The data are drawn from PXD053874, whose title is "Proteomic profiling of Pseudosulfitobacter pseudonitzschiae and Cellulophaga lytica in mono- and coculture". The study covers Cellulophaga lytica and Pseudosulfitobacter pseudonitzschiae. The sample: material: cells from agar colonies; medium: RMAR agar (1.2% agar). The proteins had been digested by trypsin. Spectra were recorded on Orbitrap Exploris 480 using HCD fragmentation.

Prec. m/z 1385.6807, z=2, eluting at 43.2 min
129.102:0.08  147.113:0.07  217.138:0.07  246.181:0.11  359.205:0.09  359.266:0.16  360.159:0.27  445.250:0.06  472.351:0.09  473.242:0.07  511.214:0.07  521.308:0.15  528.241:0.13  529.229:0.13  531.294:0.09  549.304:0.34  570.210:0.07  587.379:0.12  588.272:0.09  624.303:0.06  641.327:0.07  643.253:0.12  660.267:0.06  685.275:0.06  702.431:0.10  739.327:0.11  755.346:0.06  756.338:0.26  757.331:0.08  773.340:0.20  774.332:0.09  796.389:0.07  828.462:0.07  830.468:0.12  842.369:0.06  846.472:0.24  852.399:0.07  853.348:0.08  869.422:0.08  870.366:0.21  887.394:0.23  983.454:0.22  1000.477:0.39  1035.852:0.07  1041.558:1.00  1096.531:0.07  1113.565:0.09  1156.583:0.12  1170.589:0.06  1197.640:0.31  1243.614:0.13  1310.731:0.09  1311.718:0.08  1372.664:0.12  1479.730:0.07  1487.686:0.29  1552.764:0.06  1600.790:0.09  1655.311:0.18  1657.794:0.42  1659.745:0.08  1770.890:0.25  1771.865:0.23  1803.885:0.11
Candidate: MIDIDNANILGLDESDPNGADDIIVK, 0.99
Modifications: none; Elemental formula: C117H192N30O45S; Calculated monoisotopic mass: 2769.3379 Da; Bond coverage: 19 of 25; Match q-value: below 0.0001
Identified fragments: 129.102 y1-H2O; 147.113 y1; 217.138 a2; 246.181 y2; 359.266 y3; 360.159 b3; 445.250 a4; 472.351 y4; 473.242 b4; 587.379 y5; 588.272 b5; 685.275 b6-NH3; 755.346 b7-H2O; 756.338 b7-NH3; 773.340 b7; 830.468 y8; 870.366 b8-NH3; 887.394 b8; 983.454 b9-NH3; 1000.477 b9; 1041.558 y10; 1096.531 b10-NH3; 1113.565 b10; 1156.583 y11; 1170.589 b11; 1243.614 y12; 1372.664 y13; 1487.686 y14; 1600.790 y15; 1657.794 y16; 1770.890 y17
Probably co-isolated: KGTYVPSIPYYNPETGEEVFIDSEKLPSNQWLISPR (3+), giving 359.205 y3; 549.304 b5; 846.472 b8; 1197.640 y10; 1310.731 y11